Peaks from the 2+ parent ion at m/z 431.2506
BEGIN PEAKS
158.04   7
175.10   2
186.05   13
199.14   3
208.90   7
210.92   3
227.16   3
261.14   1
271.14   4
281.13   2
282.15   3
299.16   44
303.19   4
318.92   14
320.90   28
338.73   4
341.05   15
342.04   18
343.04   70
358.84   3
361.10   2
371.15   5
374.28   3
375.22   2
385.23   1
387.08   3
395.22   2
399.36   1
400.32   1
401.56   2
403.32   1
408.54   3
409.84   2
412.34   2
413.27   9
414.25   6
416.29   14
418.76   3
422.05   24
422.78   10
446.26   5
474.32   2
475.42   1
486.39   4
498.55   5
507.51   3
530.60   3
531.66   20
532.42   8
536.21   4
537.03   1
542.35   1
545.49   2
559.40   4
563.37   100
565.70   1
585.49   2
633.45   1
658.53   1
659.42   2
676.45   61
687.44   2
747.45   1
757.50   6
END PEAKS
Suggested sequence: NAIFLQR - 99%
Mods: none | Chemical formula: C39H64N12O10 | Calculated monoisotopic mass: 860.4868 Da | Bond coverage: 6 of 6 | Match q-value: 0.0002 | Observed mass: 860.487 Da | Residues whose order the peaks leave open: none
Peak identities:
175.10  y1+
303.19  y2+
416.29  y3+
563.37  y4+
676.45  y5+
338.73  y5++
374.28  y6++
186.05  b2+
299.16  b3+
446.26  b4+
559.40  b5+
687.44  b6+
271.14  a3+
422.05  parent-H2O++

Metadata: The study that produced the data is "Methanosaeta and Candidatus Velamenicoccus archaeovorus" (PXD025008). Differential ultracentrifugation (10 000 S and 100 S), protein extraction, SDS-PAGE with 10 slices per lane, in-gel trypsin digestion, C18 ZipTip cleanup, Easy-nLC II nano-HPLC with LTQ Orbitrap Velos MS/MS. Conditions of this sample: run type: fraction series; organism: Methanosaeta and Candidatus Velamenicoccus archaeovorus (enrichment culture); material: cells; medium: methanogenic medium with limonene as carbon source; extract: 10 000 S pellet (10kS cells); fraction: gel slice 01. Protein cleavage by trypsin. The instrument in this experiment was LTQ Orbitrap Velos; ions were fragmented by CID. Expect fragment mass errors of up to 0.5 m/z.